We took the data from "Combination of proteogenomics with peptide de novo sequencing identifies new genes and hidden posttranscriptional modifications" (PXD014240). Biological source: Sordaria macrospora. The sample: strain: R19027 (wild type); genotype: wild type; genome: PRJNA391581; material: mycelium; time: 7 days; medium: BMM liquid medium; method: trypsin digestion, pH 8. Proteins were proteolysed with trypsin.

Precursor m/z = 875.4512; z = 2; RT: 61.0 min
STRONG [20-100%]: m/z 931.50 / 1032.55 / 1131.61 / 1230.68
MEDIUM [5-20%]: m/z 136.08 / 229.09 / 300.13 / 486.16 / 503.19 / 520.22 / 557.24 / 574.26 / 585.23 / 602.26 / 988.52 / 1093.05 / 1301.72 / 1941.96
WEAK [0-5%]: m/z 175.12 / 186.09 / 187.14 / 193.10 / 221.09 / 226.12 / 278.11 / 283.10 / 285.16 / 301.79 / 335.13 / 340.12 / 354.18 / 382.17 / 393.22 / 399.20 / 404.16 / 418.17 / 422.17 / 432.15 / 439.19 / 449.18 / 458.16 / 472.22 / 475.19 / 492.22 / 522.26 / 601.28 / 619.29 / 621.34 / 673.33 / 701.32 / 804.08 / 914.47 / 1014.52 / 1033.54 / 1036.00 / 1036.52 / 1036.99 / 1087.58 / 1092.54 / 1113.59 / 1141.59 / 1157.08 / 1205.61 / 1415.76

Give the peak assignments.
175.12,y(1)
393.22,y(3)
522.26,y(4)
621.34,y(5)
931.50,y(8)
1032.55,y(9)
1131.61,y(10)
1230.68,y(11)
1301.72,y(12)
1415.76,y(13)
221.09,b(2)
335.13,b(3)
449.18,b(4)
520.22,b(5)
619.29,b(6)
914.47,y(8)-17
1014.52,y(9)-18
432.15,b(4)-17
503.19,b(5)-17
601.28,b(6)-18
602.26,b(6)-17
701.32,b(7)-17
193.10,a(2)
186.09,int(NA)
229.09,int(NN)
278.11,int(YN)
285.16,int(NAV)
300.13,int(NNA)
399.20,int(NNAV)
136.08,Imm-Y

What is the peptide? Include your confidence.
GYNNAVVTPNVVEFAR
How sure: 0.99